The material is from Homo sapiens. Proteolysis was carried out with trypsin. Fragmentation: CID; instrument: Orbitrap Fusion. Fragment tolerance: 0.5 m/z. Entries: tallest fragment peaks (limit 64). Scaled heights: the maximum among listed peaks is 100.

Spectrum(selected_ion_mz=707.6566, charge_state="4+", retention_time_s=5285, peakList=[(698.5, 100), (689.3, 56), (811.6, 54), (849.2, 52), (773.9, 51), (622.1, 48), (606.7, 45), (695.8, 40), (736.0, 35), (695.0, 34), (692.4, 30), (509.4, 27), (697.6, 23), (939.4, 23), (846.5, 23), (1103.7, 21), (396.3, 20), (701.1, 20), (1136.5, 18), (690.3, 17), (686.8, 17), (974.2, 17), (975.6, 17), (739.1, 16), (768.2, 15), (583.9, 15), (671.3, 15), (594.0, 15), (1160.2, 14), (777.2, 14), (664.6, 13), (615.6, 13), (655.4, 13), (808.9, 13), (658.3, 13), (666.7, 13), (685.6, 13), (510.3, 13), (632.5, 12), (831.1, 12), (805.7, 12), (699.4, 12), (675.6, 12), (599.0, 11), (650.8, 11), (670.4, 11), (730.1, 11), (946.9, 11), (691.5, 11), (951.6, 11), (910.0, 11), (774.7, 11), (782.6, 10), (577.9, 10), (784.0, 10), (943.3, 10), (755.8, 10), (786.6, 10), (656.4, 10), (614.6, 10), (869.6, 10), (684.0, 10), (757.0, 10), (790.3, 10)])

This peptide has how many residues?
The peptide is 25 residues long.

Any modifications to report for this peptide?
Yes, the following: a heavy SILAC label on K3 and a heavy SILAC label on K25.

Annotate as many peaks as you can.
396.3: y3
509.4: y4
510.3: y4+i
622.1: b11(2+)
695.8: b12(2+)
698.5: b19(3+)
739.1: b13(2+)
782.6: b14(2+)
811.6: b22(3+)
846.5: b7 or b15(2+)
849.2: b23(3+)
951.6: y8
1103.7: b20(2+)
1160.2: b21(2+)

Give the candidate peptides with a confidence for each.
- HLK[Label:13C(6)15N(2)]QYAPLLAVFSSQGQSELILLQK[Label:13C(6)15N(2)] (99%)

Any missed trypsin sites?
No missed sites.

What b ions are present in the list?
b11, b12, b13, b14, b19, b20, b21, b22 and b23.

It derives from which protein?
eIF5-mimic protein 1 (BZW2, Q9Y6E2), residues 321 to 345.